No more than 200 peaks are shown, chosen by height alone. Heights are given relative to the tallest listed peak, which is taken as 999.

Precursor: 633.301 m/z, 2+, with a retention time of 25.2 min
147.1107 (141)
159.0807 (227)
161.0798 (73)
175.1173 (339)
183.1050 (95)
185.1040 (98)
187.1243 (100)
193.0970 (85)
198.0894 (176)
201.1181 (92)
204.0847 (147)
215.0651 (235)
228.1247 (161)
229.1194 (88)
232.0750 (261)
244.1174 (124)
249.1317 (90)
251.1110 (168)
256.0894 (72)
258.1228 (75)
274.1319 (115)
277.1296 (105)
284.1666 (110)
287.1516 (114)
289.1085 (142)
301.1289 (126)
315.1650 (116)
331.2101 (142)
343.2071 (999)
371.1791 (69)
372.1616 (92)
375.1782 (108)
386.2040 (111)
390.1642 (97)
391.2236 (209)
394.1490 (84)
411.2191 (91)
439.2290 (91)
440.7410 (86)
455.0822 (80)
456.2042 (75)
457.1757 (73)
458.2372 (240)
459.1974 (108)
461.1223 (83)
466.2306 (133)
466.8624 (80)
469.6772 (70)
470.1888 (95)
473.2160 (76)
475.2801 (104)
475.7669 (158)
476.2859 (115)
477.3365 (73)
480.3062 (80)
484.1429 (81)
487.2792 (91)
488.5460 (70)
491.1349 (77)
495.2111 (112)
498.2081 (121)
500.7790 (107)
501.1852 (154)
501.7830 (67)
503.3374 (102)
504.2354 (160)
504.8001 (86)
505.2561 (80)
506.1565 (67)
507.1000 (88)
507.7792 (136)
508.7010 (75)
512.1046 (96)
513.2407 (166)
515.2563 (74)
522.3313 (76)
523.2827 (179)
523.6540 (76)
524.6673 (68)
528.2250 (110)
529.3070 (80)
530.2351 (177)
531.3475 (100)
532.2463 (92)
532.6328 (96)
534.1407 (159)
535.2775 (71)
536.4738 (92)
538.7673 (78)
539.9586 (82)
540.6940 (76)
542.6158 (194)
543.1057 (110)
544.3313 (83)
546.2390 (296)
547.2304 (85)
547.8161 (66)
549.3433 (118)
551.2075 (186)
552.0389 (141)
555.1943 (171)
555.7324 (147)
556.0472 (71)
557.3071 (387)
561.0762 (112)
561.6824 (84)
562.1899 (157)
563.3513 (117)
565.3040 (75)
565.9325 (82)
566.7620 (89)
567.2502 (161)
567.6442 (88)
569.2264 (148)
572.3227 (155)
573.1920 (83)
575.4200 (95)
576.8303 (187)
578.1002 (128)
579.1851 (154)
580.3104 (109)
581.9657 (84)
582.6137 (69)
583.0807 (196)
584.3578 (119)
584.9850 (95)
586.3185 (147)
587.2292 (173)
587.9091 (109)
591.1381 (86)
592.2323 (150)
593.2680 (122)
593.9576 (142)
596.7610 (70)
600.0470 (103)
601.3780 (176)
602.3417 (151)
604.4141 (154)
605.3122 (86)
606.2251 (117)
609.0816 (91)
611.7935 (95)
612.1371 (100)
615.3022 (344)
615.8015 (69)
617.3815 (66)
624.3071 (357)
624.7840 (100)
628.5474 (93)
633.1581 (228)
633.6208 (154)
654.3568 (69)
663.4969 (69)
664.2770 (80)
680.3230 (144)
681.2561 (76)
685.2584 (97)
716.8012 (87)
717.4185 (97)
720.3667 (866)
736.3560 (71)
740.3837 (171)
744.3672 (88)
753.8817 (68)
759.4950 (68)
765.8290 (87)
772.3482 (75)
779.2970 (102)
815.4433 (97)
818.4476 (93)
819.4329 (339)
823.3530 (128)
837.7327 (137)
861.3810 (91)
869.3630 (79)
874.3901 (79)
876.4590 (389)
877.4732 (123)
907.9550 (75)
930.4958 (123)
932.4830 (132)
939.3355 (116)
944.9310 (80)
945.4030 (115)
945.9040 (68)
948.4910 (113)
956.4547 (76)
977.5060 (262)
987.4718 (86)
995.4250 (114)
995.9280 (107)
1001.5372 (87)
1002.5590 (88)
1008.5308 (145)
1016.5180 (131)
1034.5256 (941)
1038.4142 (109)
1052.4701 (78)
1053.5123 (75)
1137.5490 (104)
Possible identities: {"AC[Carbamidomethyl]GTGVYVDPAR": "99%"}
Mods: carbamidomethylation on C2
Formula: C53H84N16O18S
Bonds covered: 9 of 11
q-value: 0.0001
Taxon: Toxoplasma gondii
Observed mass: 1264.587 Da
Residues the ladder does not order: A1-C2, P10-A11
Peaks accounted for: y(1) at 175.12, y(3) at 343.21, y(4) at 458.24, y(5) at 557.31, y(6) at 720.37, y(7) at 819.43, y(8) at 876.46, y(9) at 977.51, y(10) at 1034.53, b(2) at 232.08, b(6) at 546.24, y(10)-H2O at 1016.52, b(6)-H2O at 528.23, parent-H2O²⁺ at 624.31, parent-NH3²⁺ at 624.78, int GTGV at 315.17

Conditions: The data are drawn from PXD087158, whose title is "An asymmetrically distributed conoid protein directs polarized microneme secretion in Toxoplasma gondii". Origin (species): Toxoplasma gondii ME49. Proteins were proteolysed with trypsin.